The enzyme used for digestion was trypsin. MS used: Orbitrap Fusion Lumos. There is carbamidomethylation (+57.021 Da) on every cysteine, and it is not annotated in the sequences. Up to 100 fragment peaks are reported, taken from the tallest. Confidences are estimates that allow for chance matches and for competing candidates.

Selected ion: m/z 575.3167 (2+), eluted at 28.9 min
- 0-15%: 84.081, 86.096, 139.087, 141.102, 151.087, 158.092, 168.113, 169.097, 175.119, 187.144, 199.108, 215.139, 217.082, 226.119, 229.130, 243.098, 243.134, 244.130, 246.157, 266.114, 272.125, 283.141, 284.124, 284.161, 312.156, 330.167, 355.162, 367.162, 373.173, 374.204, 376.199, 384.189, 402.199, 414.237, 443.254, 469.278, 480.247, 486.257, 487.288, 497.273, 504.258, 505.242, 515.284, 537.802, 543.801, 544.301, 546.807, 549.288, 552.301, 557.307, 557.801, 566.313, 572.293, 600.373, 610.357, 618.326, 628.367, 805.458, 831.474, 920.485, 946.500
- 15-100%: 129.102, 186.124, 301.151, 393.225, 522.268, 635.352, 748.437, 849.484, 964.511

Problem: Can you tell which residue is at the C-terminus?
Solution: That is arginine (R).

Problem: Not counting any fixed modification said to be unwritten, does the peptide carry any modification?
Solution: No.

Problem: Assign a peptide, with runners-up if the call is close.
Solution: {"GKDTIIEFAR": "99%"}

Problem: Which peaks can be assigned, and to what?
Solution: immonium K-17 = 84.081; immonium L/I = 86.096; y1-17 = 158.092; b2-18 = 168.113; b2-17 = 169.097; y1 = 175.119; b2 = 186.124; TI-28 internal = 187.144; TI internal = 215.139; DT internal = 217.082; y2-17 = 229.130; IE internal = 243.134; KD internal = 244.130; y2 = 246.157; b3-18 = 283.141; b3-17 = 284.124; b3 = 301.151; DTI-18 internal = 312.156; DTI internal = 330.167; a4 = 374.204; y3-17 = 376.199; b4-18 = 384.189; y3 = 393.225; b4 = 402.199; DTII internal = 443.254; a5 = 487.288; b5-18 = 497.273; y4-18 = 504.258; y4-17 = 505.242; b5 = 515.284; y4 = 522.268; y9-18^2 = 537.802; y9^2 = 546.807; p-18^2 = 566.313; a6 = 600.373; b6-18 = 610.357; y5-17 = 618.326; b6 = 628.367; y5 = 635.352; y6 = 748.437; y7-18 = 831.474; y7 = 849.484; y8-18 = 946.500; y8 = 964.511

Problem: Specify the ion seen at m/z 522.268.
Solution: The peak at m/z 522.268 is y4: the last 4 residues (EFAR), charge 1+.

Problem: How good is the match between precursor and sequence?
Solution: Calculation gives m/z 575.3168, hence an error of -0.1 ppm.